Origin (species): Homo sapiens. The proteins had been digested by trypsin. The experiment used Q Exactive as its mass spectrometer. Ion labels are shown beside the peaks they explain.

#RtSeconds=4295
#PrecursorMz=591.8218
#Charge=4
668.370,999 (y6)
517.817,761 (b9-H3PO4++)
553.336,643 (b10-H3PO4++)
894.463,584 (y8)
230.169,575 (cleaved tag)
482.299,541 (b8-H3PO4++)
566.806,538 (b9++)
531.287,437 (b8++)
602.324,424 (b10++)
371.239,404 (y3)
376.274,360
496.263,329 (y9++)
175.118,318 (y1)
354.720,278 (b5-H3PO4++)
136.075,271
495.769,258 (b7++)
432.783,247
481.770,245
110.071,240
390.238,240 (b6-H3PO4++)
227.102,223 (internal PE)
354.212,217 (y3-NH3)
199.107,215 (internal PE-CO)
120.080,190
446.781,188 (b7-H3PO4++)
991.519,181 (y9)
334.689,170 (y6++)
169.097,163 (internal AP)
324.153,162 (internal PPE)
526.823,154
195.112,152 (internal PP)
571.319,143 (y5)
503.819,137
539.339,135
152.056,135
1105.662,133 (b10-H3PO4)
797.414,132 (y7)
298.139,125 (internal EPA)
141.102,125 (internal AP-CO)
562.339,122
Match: [TMT6plex]-VRPGS[Phospho]ALAAAVAPPEPAEPVR, confident, 99%
Formula: C99[13C]4H172N28[15N]O32P
Precursor mass error: +0.7 ppm
Share of listed intensity explained: 81%
Backbone bonds with an ion: 11 of 20
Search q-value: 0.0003
From protein: G protein-regulated inducer of neurite outgrowth 1 (GPRIN1, Q7Z2K8)
Precursor neutral mass: 2363.258 Da
Stretches of unproven order: V1-L7, V11-A12, A17-E18, P19-V20